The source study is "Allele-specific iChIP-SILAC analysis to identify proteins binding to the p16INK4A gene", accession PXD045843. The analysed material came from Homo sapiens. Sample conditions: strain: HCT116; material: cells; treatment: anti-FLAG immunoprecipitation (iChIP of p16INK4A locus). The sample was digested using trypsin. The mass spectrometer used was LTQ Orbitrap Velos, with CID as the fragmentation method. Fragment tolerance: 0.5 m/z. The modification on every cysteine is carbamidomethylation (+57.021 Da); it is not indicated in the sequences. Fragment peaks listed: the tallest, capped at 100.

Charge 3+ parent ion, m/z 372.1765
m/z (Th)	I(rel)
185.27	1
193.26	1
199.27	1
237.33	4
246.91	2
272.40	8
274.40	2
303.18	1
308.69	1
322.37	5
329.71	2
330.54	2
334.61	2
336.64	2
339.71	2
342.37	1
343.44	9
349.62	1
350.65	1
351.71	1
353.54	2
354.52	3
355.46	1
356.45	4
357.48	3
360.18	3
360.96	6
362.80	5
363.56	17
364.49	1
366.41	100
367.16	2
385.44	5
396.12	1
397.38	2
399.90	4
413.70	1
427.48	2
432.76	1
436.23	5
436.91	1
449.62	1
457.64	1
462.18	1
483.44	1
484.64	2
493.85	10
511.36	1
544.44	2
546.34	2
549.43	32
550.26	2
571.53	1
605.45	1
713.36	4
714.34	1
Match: QDEHGYISR[+10.0083]
Conf.: 99%
PTMs: a heavy SILAC label on R9
Chemical formula: C40[13C]6H69N11[15N]4O17
Mass error: -0.2 ppm
Explained intensity: 51%
Backbone bonds with an ion: 3 of 8
Measured neutral mass: 1113.508 Da
Residues the ladder does not order: E3-Y6, I7-R9
What each peak is:
y6-H2O²⁺	362.80
y6-NH3²⁺	363.56
p-H2O³⁺	366.41
y3-H2O	367.16
y3	385.44
y7²⁺	436.23
y8²⁺	493.85